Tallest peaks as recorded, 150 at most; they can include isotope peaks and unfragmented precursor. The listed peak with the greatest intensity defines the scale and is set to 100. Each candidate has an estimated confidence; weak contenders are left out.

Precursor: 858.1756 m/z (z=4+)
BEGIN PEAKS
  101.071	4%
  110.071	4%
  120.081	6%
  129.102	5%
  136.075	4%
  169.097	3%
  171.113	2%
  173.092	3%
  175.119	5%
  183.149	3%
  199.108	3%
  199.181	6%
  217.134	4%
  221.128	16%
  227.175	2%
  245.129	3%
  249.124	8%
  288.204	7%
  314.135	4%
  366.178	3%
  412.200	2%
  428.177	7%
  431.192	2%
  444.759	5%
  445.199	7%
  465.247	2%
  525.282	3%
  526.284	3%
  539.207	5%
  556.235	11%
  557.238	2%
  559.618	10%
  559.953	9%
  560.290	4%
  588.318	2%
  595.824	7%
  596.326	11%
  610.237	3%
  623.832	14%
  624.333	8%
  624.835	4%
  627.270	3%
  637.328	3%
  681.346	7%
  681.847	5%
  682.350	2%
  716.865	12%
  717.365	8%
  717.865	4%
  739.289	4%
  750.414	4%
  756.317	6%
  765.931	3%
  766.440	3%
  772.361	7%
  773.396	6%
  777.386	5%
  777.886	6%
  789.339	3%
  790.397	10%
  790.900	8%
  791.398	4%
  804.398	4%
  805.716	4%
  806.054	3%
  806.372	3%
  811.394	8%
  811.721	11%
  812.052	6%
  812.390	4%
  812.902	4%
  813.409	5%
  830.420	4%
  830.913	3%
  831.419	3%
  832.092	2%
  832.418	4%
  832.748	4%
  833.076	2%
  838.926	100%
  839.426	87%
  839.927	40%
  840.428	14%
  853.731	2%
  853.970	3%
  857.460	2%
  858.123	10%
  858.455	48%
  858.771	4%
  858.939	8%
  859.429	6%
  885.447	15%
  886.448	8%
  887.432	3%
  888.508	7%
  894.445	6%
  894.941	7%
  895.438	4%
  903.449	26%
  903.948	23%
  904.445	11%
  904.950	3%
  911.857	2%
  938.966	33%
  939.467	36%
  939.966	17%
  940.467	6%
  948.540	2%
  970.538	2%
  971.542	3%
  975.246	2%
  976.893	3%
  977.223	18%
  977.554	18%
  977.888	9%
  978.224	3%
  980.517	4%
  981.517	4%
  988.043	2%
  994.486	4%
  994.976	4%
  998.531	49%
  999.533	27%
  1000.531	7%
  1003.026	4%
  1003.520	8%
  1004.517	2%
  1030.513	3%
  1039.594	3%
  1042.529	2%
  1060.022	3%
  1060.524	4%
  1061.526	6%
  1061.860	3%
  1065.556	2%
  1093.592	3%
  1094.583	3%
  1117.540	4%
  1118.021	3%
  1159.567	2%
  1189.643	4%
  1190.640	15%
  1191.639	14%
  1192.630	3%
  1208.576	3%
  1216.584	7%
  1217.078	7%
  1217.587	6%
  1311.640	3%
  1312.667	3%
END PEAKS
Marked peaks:
175.12,y(1)
288.20,y(2)
888.51,y(7)
444.76,y(7) 2+
588.32,y(10) 2+
623.83,y(11) 2+
681.35,y(12) 2+
716.87,y(13) 2+
790.40,y(14) 2+
838.93,y(15) 2+
559.62,y(15) 3+
903.45,y(16) 2+
938.97,y(17) 2+
1060.02,y(19) 2+
1117.54,y(20) 2+
1216.58,y(22) 2+
811.39,y(22) 3+
249.12,b(2)
772.36,b(7)
885.45,b(8)
998.53,b(9)
777.39,b(14) 2+
812.90,b(15) 2+
830.42,y(15)-NH3 2+
894.45,y(16)-H2O 2+
994.49,y(18)-NH3 2+
980.52,b(9)-H2O
221.13,a(2)
970.54,a(9)
171.11,internal PT-CO
173.09,internal AT
199.11,internal PT
199.18,internal II-CO
217.13,internal PF-CO
227.18,internal II
245.13,internal PF
314.14,internal PTD
366.18,internal DHI
428.18,internal PTDN
431.19,internal PFAD
465.25,internal VDHI
556.24,internal PTDNQ
627.27,internal PTDNQA
101.07,immonium Q
110.07,immonium H
120.08,immonium F
557.24,internal PTDNQ isotope
559.95,y(15) 3+ isotope
560.29,y(15) 3+ 2nd isotope
624.33,y(11) 2+ isotope
624.84,y(11) 2+ 2nd isotope
681.85,y(12) 2+ isotope
682.35,y(12) 2+ 2nd isotope
717.37,y(13) 2+ isotope
717.87,y(13) 2+ 2nd isotope
777.89,b(14) 2+ isotope
790.90,y(14) 2+ isotope
791.40,y(14) 2+ 2nd isotope
811.72,y(22) 3+ isotope
812.05,y(22) 3+ 2nd isotope
812.39,y(22) 3+ 3rd isotope
813.41,b(15) 2+ isotope
839.43,y(15) 2+ isotope
839.93,y(15) 2+ 2nd isotope
840.43,y(15) 2+ 3rd isotope
886.45,b(8) isotope
894.94,y(16)-H2O 2+ isotope
895.44,y(16)-H2O 2+ 2nd isotope
903.95,y(16) 2+ isotope
904.45,y(16) 2+ 2nd isotope
904.95,y(16) 2+ 3rd isotope
939.47,y(17) 2+ isotope
939.97,y(17) 2+ 2nd isotope
940.47,y(17) 2+ 3rd isotope
981.52,b(9)-H2O isotope
999.53,b(9) isotope
1000.53,b(9) 2nd isotope
1060.52,y(19) 2+ isotope
1217.08,y(22) 2+ isotope
1217.59,y(22) 2+ 2nd isotope
First choice: TFATVDHIIPTDNQAEPFADATADAMIRELR
Estimated probability: 0.99
Runners-up: none in contention
Modified residues: none; Monoisotopic mass: 3428.6671 Da; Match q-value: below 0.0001; From protein: 3-isopropylmalate dehydratase large subunit (leuC, B2UPW8); Protein positions: 57-87; Neutral mass: 3428.673 Da; Residues the ladder does not order: T1-F2, A3-H7, P10-T11, N13-Q14, T22-D24, A25-E29

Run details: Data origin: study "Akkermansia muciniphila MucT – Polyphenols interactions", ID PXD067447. Derived from Akkermansia muciniphila ATCC BAA-835. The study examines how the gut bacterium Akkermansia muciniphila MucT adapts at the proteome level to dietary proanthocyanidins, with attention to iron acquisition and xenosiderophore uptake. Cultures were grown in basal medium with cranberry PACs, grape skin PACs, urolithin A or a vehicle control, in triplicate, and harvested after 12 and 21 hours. The sample: strain: MucT (ATCC BAA-835); material: cells; medium: basal medium; treatment: vehicle control; time: 21 h. The proteins were cleaved with trypsin. Tandem mass spectra were obtained on Orbitrap Exploris 480 by means of HCD fragmentation.